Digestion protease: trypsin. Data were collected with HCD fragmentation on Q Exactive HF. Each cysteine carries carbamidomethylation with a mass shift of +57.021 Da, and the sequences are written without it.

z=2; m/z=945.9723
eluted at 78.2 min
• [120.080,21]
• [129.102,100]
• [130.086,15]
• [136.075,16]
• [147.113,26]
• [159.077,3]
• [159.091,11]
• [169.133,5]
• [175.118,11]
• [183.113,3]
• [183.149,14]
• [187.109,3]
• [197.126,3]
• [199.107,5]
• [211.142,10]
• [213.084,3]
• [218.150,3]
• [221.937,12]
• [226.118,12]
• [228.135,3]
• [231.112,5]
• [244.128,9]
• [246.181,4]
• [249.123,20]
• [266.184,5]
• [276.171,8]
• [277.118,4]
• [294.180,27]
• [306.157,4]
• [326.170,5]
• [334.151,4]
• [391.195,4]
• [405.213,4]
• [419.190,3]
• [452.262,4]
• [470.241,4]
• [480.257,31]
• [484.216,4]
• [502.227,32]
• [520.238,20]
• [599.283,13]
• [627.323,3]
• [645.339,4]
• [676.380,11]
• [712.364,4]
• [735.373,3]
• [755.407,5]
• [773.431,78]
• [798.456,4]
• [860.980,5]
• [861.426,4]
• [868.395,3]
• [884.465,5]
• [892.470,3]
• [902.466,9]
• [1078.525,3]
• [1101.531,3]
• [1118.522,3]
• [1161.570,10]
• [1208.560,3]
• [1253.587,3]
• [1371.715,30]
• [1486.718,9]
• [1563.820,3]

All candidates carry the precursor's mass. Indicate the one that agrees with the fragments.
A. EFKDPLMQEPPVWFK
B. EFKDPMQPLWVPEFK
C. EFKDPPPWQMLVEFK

A, that is, EFKDPLMQEPPVWFK. For the b and y ions, the match counts are 14 for A, 7 for B and 7 for C.

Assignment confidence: 0.99
Peak labels:
- 120.080: imm F
- 129.102: y1-H2O
- 130.086: y1-NH3
- 147.113: y1
- 159.091: imm W
- 169.133: internal PV-CO
- 183.149: internal PL-CO
- 197.126: internal PV
- 211.142: internal PL
- 213.084: internal DP
- 244.128: internal KD
- 249.123: a2
- 276.171: y2-H2O
- 277.118: b2
- 294.180: y2
- 306.157: internal WF-CO
- 326.170: internal DPL
- 334.151: internal WF
- 391.195: internal FKD
- 405.213: b3
- 470.241: internal PLMQ
- 480.257: y3
- 502.227: b4-H2O
- 520.238: b4
- 599.283: b5-H2O
- 627.323: internal PPVWF
- 676.380: y5
- 712.364: b6-H2O
- 773.431: y6
- 861.426: b7
- 884.465: y7-H2O
- 902.466: y7
- 1118.522: b9
- 1161.570: y9
- 1371.715: y11
- 1486.718: y12